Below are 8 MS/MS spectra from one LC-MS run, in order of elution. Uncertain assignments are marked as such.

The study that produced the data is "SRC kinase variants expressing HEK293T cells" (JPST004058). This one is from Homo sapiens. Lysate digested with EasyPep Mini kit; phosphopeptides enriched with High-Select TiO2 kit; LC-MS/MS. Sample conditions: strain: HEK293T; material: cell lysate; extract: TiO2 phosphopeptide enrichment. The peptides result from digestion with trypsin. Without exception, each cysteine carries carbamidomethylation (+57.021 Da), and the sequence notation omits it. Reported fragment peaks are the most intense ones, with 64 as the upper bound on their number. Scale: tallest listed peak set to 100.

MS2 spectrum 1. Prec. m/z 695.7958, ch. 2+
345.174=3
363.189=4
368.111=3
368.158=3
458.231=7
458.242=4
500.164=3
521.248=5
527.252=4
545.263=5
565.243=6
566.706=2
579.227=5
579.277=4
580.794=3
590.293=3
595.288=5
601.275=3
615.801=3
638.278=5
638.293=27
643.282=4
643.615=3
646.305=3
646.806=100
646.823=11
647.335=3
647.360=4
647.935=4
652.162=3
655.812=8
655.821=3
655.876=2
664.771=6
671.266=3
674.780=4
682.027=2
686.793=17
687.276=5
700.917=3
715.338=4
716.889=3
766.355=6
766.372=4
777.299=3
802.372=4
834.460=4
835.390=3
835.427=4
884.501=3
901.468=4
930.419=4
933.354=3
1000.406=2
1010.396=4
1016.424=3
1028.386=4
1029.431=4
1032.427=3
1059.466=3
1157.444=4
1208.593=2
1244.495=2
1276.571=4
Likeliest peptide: DSRVSTS(+79.97)SQESK
Chance of being right: 60%
Competing matches: DSRVS(+79.97)TSSQESK 20%; DSRVSTSS(+79.97)QESK 10%; DSRVST(+79.97)SSQESK 5%
The peaks do not settle the modification site.
From protein: Zinc finger CCCH domain-containing protein 14 (ZC3H14, Q6PJT7)
Organism: Homo sapiens
Observed mass: 1389.577 Da
Fragment assignments for the first candidate:
345.174=3 y(3)-H2O
363.189=4 y(3)
368.111=3 ?
368.158=3 ?
458.231=7 b(4)
458.242=4 ?
500.164=3 ?
521.248=5 ?
527.252=4 b(5)-H2O
545.263=5 b(5)
565.243=6 ?
566.706=2 ?
579.227=5 b(10)(2+)
579.277=4 ?
580.794=3 ?
590.293=3 ?
595.288=5 ?
601.275=3 ?
615.801=3 ?
638.278=5 y(11)(2+)
638.293=27 ?
643.282=4 ?
643.615=3 ?
646.305=3 b(6)
646.806=100 parent-H3PO4(2+)
646.823=11 ?
647.335=3 ?
647.360=4 ?
647.935=4 ?
652.162=3 ?
655.812=8 ?
655.821=3 ?
655.876=2 ?
664.771=6 ?
671.266=3 ?
674.780=4 ?
682.027=2 ?
686.793=17 parent-H2O(2+)
687.276=5 parent-NH3(2+)
700.917=3 ?
715.338=4 b(7)-H3PO4
716.889=3 ?
766.355=6 ?
766.372=4 ?
777.299=3 ?
802.372=4 b(8)-H3PO4
834.460=4 ?
835.390=3 y(8)-H3PO4
835.427=4 ?
884.501=3 ?
901.468=4 ?
930.419=4 b(9)-H3PO4
933.354=3 y(8)
1000.406=2 a(9)
1010.396=4 b(9)-H2O
1016.424=3 ?
1028.386=4 b(9)
1029.431=4 ?
1032.427=3 y(9)
1059.466=3 b(10)-H3PO4
1157.444=4 b(10)
1208.593=2 ?
1244.495=2 b(11)
1276.571=4 ?

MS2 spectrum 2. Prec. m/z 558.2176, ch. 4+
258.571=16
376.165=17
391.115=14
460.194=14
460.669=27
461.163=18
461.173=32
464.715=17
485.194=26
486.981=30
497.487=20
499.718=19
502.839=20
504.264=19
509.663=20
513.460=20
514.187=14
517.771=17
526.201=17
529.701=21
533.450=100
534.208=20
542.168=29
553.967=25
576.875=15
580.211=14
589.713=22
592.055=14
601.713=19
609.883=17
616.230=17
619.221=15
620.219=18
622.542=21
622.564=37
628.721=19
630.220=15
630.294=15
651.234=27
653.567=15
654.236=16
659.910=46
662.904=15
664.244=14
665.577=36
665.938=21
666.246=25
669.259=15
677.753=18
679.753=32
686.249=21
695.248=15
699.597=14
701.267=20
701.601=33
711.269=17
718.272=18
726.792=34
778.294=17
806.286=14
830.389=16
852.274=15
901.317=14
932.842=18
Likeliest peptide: VHECDHPVY(+79.97)HSCHSEEK
Chance of being right: 90%
Competing matches: none found
Modified residues: phosphorylation on Y9
Elemental formula: C89H129N28O34PS2
Share of listed intensity explained: 24%
From protein: Transcriptional repressor NF-X1 (NFX1, Q12986)
Organism: Homo sapiens
Observed mass: 2228.841 Da
Fragment assignments:
258.571=16 ?
376.165=17 ?
391.115=14 ?
460.194=14 ?
460.669=27 ?
461.163=18 ?
461.173=32 ?
464.715=17 ?
485.194=26 ?
486.981=30 ?
497.487=20 ?
499.718=19 ?
502.839=20 ?
504.264=19 ?
509.663=20 ?
513.460=20 ?
514.187=14 ?
517.771=17 ?
526.201=17 b(4)
529.701=21 ?
533.450=100 y(16)(4+)
534.208=20 ?
542.168=29 ?
553.967=25 parent-NH3(4+)
576.875=15 ?
580.211=14 b(13)(3+)
589.713=22 ?
592.055=14 ?
601.713=19 ?
609.883=17 ?
616.230=17 ?
619.221=15 ?
620.219=18 y(9)-NH3(2+)
622.542=21 ?
622.564=37 ?
628.721=19 y(9)(2+)
630.220=15 ?
630.294=15 ?
651.234=27 ?
653.567=15 ?
654.236=16 ?
659.910=46 ?
662.904=15 ?
664.244=14 ?
665.577=36 ?
665.938=21 ?
666.246=25 ?
669.259=15 y(10)-H2O(2+)
677.753=18 b(10)(2+)
679.753=32 ?
686.249=21 ?
695.248=15 b(16)(3+)
699.597=14 ?
701.267=20 ?
701.601=33 ?
711.269=17 ?
718.272=18 y(11)-NH3(2+)
726.792=34 y(11)(2+)
778.294=17 b(6)
806.286=14 ?
830.389=16 ?
852.274=15 ?
901.317=14 ?
932.842=18 y(14)(2+)

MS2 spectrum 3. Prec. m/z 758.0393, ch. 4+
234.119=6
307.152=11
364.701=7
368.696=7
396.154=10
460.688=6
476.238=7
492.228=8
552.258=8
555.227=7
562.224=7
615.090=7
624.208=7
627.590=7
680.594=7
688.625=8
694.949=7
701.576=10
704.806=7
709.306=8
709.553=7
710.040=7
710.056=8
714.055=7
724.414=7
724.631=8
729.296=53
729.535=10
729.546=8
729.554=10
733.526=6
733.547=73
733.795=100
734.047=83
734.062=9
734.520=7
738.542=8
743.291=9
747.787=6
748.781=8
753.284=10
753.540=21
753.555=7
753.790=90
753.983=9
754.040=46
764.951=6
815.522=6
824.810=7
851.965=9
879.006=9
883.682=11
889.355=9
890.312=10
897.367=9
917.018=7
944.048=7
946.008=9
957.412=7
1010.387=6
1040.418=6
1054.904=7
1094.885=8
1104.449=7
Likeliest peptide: EHEEGRDS(+79.97)EEGPRCGS(+79.97)SEDLHDSVR
Chance of being right: 30%
Competing matches: EHEEGRDS(+79.97)EEGPRCGSS(+79.97)EDLHDSVR 25%; EHEEGRDS(+79.97)EEGPRCGSSEDLHDS(+79.97)VR 10%; EHEEGRDSEEGPRCGS(+79.97)S(+79.97)EDLHDSVR 10%
The peaks do not settle the modification site.
Observed mass: 3028.128 Da
Fragment assignments for the first candidate:
234.119=6 ?
307.152=11 y(5)(2+)
364.701=7 ?
368.696=7 ?
396.154=10 b(3)
460.688=6 ?
476.238=7 y(4)
492.228=8 ?
552.258=8 ?
555.227=7 ?
562.224=7 ?
615.090=7 ?
624.208=7 ?
627.590=7 y(16)(3+)
680.594=7 ?
688.625=8 ?
694.949=7 ?
701.576=10 ?
704.806=7 ?
709.306=8 ?
709.553=7 ?
710.040=7 ?
710.056=8 ?
714.055=7 ?
724.414=7 ?
724.631=8 ?
729.296=53 ?
729.535=10 ?
729.546=8 ?
729.554=10 ?
733.526=6 ?
733.547=73 parent-H3PO4(4+)
733.795=100 parent-H3PO4(4+) M+1
734.047=83 parent-H3PO4(4+) M+2
734.062=9 ?
734.520=7 ?
738.542=8 ?
743.291=9 ?
747.787=6 ?
748.781=8 ?
753.284=10 ?
753.540=21 parent-H2O(4+)
753.555=7 ?
753.790=90 parent-NH3(4+)
753.983=9 ?
754.040=46 parent-NH3(4+) M+1
764.951=6 ?
815.522=6 ?
824.810=7 ?
851.965=9 b(21)(3+)
879.006=9 ?
883.682=11 ?
889.355=9 ?
890.312=10 b(22)(3+)
897.367=9 ?
917.018=7 ?
944.048=7 ?
946.008=9 ?
957.412=7 ?
1010.387=6 parent(3+)
1040.418=6 ?
1054.904=7 ?
1094.885=8 b(18)(2+)
1104.449=7 ?

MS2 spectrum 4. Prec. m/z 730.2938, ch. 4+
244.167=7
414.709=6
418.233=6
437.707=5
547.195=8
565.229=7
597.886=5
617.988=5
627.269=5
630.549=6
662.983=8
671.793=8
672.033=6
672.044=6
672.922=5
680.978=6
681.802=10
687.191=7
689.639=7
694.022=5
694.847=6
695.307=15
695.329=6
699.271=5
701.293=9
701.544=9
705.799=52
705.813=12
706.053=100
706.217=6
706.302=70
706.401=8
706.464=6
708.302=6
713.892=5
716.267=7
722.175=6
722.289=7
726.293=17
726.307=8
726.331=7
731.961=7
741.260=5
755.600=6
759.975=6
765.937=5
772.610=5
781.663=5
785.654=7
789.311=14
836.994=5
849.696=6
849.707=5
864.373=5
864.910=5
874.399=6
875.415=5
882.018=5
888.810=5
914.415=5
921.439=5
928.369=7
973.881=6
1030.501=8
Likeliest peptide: HHY(+79.97)DSDEKS(+79.97)ETRENGVTDDLDAPK
Chance of being right: 45%
Competing matches: HHY(+79.97)DS(+79.97)DEKSETRENGVTDDLDAPK 20%; HHYDS(+79.97)DEKS(+79.97)ETRENGVTDDLDAPK 10%; HHY(+79.97)DSDEKSET(+79.97)RENGVTDDLDAPK 10%
The peaks do not settle the modification site.
From protein: ATP-dependent RNA helicase DDX50 (DDX50, Q9BQ39)
Organism: Homo sapiens
Observed mass: 2917.146 Da
Fragment assignments for the first candidate:
244.167=7 y(2)
414.709=6 ?
418.233=6 ?
437.707=5 y(8)(2+)
547.195=8 ?
565.229=7 ?
597.886=5 ?
617.988=5 ?
627.269=5 ?
630.549=6 ?
662.983=8 ?
671.793=8 ?
672.033=6 ?
672.044=6 ?
672.922=5 ?
680.978=6 ?
681.802=10 ?
687.191=7 ?
689.639=7 ?
694.022=5 ?
694.847=6 ?
695.307=15 y(18)(3+)
695.329=6 ?
699.271=5 ?
701.293=9 ?
701.544=9 ?
705.799=52 parent-H3PO4(4+)
705.813=12 ?
706.053=100 parent-H3PO4(4+) M+1
706.217=6 ?
706.302=70 parent-H3PO4(4+) M+2
706.401=8 ?
706.464=6 ?
708.302=6 ?
713.892=5 ?
716.267=7 ?
722.175=6 ?
722.289=7 ?
726.293=17 ?
726.307=8 ?
726.331=7 ?
731.961=7 ?
741.260=5 ?
755.600=6 ?
759.975=6 ?
765.937=5 ?
772.610=5 ?
781.663=5 ?
785.654=7 ?
789.311=14 ?
836.994=5 ?
849.696=6 ?
849.707=5 ?
864.373=5 ?
864.910=5 y(16)-H3PO4(2+)
874.399=6 y(8)
875.415=5 ?
882.018=5 y(22)(3+)
888.810=5 ?
914.415=5 ?
921.439=5 ?
928.369=7 ?
973.881=6 b(16)-H3PO4(2+)
1030.501=8 y(10)

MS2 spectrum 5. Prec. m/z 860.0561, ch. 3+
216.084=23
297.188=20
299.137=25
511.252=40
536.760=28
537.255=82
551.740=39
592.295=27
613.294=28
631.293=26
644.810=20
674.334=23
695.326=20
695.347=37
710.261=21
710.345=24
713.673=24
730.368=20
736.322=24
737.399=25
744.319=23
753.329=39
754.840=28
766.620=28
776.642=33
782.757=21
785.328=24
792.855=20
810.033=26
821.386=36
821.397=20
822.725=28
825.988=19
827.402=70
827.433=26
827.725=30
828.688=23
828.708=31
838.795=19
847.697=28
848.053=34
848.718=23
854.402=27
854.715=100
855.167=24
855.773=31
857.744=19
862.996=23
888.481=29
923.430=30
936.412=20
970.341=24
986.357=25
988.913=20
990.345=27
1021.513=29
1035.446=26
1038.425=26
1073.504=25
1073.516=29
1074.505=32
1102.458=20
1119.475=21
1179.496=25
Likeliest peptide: APKPPTDGSTS(+79.97)PTSTPSEDQEALGK
Chance of being right: 30%
Competing matches: APKPPTDGS(+79.97)TSPTSTPSEDQEALGK 15%; APKPPT(+79.97)DGSTSPTSTPSEDQEALGK 10%; APKPPTDGST(+79.97)SPTSTPSEDQEALGK 5%
The peaks do not settle the modification site.
Observed mass: 2577.146 Da
Fragment assignments for the first candidate:
216.084=23 ?
297.188=20 b(3)
299.137=25 ?
511.252=40 b(11)-H3PO4(2+)
536.760=28 ?
537.255=82 y(10)(2+)
551.740=39 ?
592.295=27 ?
613.294=28 ?
631.293=26 y(12)(2+)
644.810=20 ?
674.334=23 ?
695.326=20 ?
695.347=37 ?
710.261=21 ?
710.345=24 ?
713.673=24 ?
730.368=20 ?
736.322=24 ?
737.399=25 ?
744.319=23 b(15)-H2O(2+)
753.329=39 b(15)(2+)
754.840=28 ?
766.620=28 ?
776.642=33 ?
782.757=21 ?
785.328=24 ?
792.855=20 b(16)-H2O(2+)
810.033=26 ?
821.386=36 ?
821.397=20 ?
822.725=28 ?
825.988=19 ?
827.402=70 parent-H3PO4(3+)
827.433=26 ?
827.725=30 ?
828.688=23 ?
828.708=31 ?
838.795=19 ?
847.697=28 ?
848.053=34 ?
848.718=23 ?
854.402=27 ?
854.715=100 ?
855.167=24 ?
855.773=31 ?
857.744=19 ?
862.996=23 ?
888.481=29 ?
923.430=30 ?
936.412=20 y(18)(2+)
970.341=24 ?
986.357=25 ?
988.913=20 ?
990.345=27 ?
1021.513=29 b(11)-H3PO4
1035.446=26 y(20)-H2O(2+)
1038.425=26 ?
1073.504=25 ?
1073.516=29 y(10)
1074.505=32 ?
1102.458=20 b(11)-NH3
1119.475=21 b(11)
1179.496=25 b(23)-NH3(2+)

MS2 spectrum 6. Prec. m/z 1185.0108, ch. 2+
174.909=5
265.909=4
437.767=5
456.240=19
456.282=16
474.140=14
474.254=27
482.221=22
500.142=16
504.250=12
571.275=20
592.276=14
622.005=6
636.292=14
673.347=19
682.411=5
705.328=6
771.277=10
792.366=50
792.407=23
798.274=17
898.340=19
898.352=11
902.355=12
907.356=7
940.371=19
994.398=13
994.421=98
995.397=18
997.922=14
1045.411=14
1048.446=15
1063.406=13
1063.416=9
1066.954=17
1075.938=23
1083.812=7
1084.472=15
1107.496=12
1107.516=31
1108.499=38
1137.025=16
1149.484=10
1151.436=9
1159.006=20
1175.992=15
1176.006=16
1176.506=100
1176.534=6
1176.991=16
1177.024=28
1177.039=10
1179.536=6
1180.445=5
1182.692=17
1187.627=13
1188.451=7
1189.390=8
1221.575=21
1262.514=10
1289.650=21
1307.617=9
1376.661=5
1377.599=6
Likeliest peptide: TTATVDTY(+79.97)ESLLSDSNSNQSR
Chance of being right: 75%
Competing matches: T(+79.97)TATVDTYESLLSDSNSNQSR 5%
The peaks do not settle the modification site.
Observed mass: 2368.007 Da
Fragment assignments for the first candidate:
174.909=5 ?
265.909=4 ?
437.767=5 ?
456.240=19 b(5)-H2O
456.282=16 ?
474.140=14 ?
474.254=27 b(5)
482.221=22 ?
500.142=16 ?
504.250=12 y(4)
571.275=20 b(6)-H2O
592.276=14 ?
622.005=6 ?
636.292=14 ?
673.347=19 ?
682.411=5 ?
705.328=6 y(6)
771.277=10 ?
792.366=50 y(7)
792.407=23 ?
798.274=17 ?
898.340=19 ?
898.352=11 ?
902.355=12 ?
907.356=7 ?
940.371=19 ?
994.398=13 ?
994.421=98 y(9)
995.397=18 ?
997.922=14 y(17)(2+)
1045.411=14 ?
1048.446=15 y(18)(2+)
1063.406=13 ?
1063.416=9 ?
1066.954=17 ?
1075.938=23 ?
1083.812=7 ?
1084.472=15 ?
1107.496=12 y(10)
1107.516=31 ?
1108.499=38 ?
1137.025=16 ?
1149.484=10 ?
1151.436=9 ?
1159.006=20 ?
1175.992=15 ?
1176.006=16 parent-H2O(2+)
1176.506=100 parent-NH3(2+)
1176.534=6 ?
1176.991=16 ?
1177.024=28 ?
1177.039=10 ?
1179.536=6 ?
1180.445=5 ?
1182.692=17 ?
1187.627=13 ?
1188.451=7 ?
1189.390=8 ?
1221.575=21 ?
1262.514=10 b(11)
1289.650=21 ?
1307.617=9 y(12)
1376.661=5 ?
1377.599=6 ?

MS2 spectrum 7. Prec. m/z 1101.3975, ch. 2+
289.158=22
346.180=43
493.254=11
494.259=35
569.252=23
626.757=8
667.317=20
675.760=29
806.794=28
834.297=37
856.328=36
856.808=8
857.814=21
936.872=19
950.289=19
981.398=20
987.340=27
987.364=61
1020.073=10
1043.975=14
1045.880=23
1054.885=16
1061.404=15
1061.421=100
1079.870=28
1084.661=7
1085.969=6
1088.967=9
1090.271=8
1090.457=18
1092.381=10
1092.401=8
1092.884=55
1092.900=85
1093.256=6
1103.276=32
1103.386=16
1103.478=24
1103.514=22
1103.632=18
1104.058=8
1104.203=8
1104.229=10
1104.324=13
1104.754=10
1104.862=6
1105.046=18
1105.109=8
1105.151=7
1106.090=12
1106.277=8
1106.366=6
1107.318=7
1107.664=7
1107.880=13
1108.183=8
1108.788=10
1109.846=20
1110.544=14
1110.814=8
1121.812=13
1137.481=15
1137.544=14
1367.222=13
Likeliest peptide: (+42.01)-ADFDTY(+79.97)DDRAY(+79.97)SSFGGGR
Chance of being right: 98%
Competing matches: none found
Modified residues: acetylation on the N-terminus, phosphorylation on Y6 and phosphorylation on Y11
Elemental formula: C88H122N24O39P2
Share of listed intensity explained: 30%
From protein: Eukaryotic translation initiation factor 4H (EIF4H, Q15056)
Organism: Homo sapiens
Observed mass: 2200.780 Da
Fragment assignments:
289.158=22 y(3)
346.180=43 y(4)
493.254=11 y(5)
494.259=35 ?
569.252=23 y(10)(2+)
626.757=8 y(11)(2+)
667.317=20 y(7)
675.760=29 y(12)-NH3(2+)
806.794=28 ?
834.297=37 ?
856.328=36 y(14)(2+)
856.808=8 ?
857.814=21 ?
936.872=19 ?
950.289=19 b(7)
981.398=20 y(9)
987.340=27 ?
987.364=61 y(16)(2+)
1020.073=10 ?
1043.975=14 ?
1045.880=23 ?
1054.885=16 ?
1061.404=15 ?
1061.421=100 ?
1079.870=28 ?
1084.661=7 ?
1085.969=6 ?
1088.967=9 ?
1090.271=8 ?
1090.457=18 ?
1092.381=10 parent-H2O(2+)
1092.401=8 ?
1092.884=55 parent-NH3(2+)
1092.900=85 ?
1093.256=6 ?
1103.276=32 ?
1103.386=16 ?
1103.478=24 ?
1103.514=22 ?
1103.632=18 ?
1104.058=8 ?
1104.203=8 ?
1104.229=10 ?
1104.324=13 ?
1104.754=10 ?
1104.862=6 ?
1105.046=18 ?
1105.109=8 ?
1105.151=7 ?
1106.090=12 ?
1106.277=8 ?
1106.366=6 ?
1107.318=7 ?
1107.664=7 ?
1107.880=13 ?
1108.183=8 ?
1108.788=10 ?
1109.846=20 ?
1110.544=14 ?
1110.814=8 ?
1121.812=13 ?
1137.481=15 y(10)
1137.544=14 ?
1367.222=13 ?

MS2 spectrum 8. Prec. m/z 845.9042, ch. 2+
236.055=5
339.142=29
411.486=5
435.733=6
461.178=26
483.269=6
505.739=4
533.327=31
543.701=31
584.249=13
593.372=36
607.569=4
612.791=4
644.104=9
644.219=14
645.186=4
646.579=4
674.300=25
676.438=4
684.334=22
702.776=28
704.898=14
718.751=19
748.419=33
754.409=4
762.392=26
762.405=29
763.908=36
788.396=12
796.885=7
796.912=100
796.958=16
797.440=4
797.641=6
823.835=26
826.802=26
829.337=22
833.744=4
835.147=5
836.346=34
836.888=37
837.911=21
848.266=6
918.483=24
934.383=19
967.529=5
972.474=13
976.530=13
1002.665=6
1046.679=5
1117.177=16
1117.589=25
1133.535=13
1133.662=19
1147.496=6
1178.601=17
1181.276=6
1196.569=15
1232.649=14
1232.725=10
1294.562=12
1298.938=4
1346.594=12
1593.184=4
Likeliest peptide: S(+79.97)PPVLGSAAAS(+79.97)PVHLK
Chance of being right: 85%
Competing matches: none found
Modified residues: phosphorylation on S1 and phosphorylation on S11
Elemental formula: C69H117N19O26P2
Share of listed intensity explained: 24%
From protein: B-cell CLL/lymphoma 9 protein (BCL9, O00512)
Organism: Homo sapiens
Observed mass: 1689.794 Da
Fragment assignments:
236.055=5 ?
339.142=29 ?
411.486=5 ?
435.733=6 ?
461.178=26 b(4)
483.269=6 ?
505.739=4 ?
533.327=31 ?
543.701=31 ?
584.249=13 ?
593.372=36 y(5)
607.569=4 ?
612.791=4 ?
644.104=9 ?
644.219=14 ?
645.186=4 ?
646.579=4 ?
674.300=25 ?
676.438=4 ?
684.334=22 ?
702.776=28 ?
704.898=14 ?
718.751=19 ?
748.419=33 ?
754.409=4 ?
762.392=26 ?
762.405=29 y(15)(2+)
763.908=36 ?
788.396=12 ?
796.885=7 ?
796.912=100 parent-H3PO4(2+)
796.958=16 ?
797.440=4 ?
797.641=6 ?
823.835=26 ?
826.802=26 ?
829.337=22 ?
833.744=4 ?
835.147=5 ?
836.346=34 ?
836.888=37 parent-H2O(2+)
837.911=21 ?
848.266=6 ?
918.483=24 ?
934.383=19 ?
967.529=5 ?
972.474=13 ?
976.530=13 ?
1002.665=6 ?
1046.679=5 ?
1117.177=16 ?
1117.589=25 ?
1133.535=13 ?
1133.662=19 ?
1147.496=6 ?
1178.601=17 ?
1181.276=6 ?
1196.569=15 b(13)-H3PO4
1232.649=14 ?
1232.725=10 ?
1294.562=12 b(13)
1298.938=4 ?
1346.594=12 ?
1593.184=4 ?